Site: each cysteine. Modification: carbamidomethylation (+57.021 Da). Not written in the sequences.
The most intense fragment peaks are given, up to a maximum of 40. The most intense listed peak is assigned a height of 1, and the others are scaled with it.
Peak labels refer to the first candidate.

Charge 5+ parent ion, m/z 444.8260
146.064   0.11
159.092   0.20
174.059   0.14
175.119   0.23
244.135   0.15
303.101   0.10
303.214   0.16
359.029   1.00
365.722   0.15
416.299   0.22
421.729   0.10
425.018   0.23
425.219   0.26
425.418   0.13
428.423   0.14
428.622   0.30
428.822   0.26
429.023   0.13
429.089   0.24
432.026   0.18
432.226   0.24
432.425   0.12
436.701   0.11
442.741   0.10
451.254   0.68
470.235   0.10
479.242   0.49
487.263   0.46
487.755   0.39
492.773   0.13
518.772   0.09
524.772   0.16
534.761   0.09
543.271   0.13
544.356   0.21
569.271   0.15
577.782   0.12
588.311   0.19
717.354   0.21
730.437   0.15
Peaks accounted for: 175.119 is y1 +R, 303.214 is y2 +K, 416.299 is y3 +I, 544.356 is y4 +Q, 730.437 is y5 +W, 365.722 is y5^2, 451.254 is y7^2 +GN, 524.772 is y8^2 +M(ox), 421.729 is b7^2, 479.242 is b8^2 +D, 543.271 is b9^2 +Q, 442.741 is y7-17^2, 492.773 is y8-64^2, 470.235 is b8-18^2, 534.761 is b9-17^2, 577.782 is b10-18^2, 432.026 is prec-64^5, 159.092 is imm W, 432.226 is prec-64^5 iso1, 432.425 is prec-64^5 iso2
Proposed peptide: LRNKSNEDQSM(ox)GNWQIKR
Estimated probability: 99%
Molecular formula: C91H150N32O31S
Precursor mass error: +3.2 ppm
Intensity explained: 45%
Cleavages seen: 10 of 17
Protein match: Prelamin-A/C (LMNA, P02545)
Protein positions: 454-471
Measured neutral mass: 2219.094 Da

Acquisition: The sample was obtained from Homo sapiens. The digestion used trypsin. The method of fragmentation was HCD.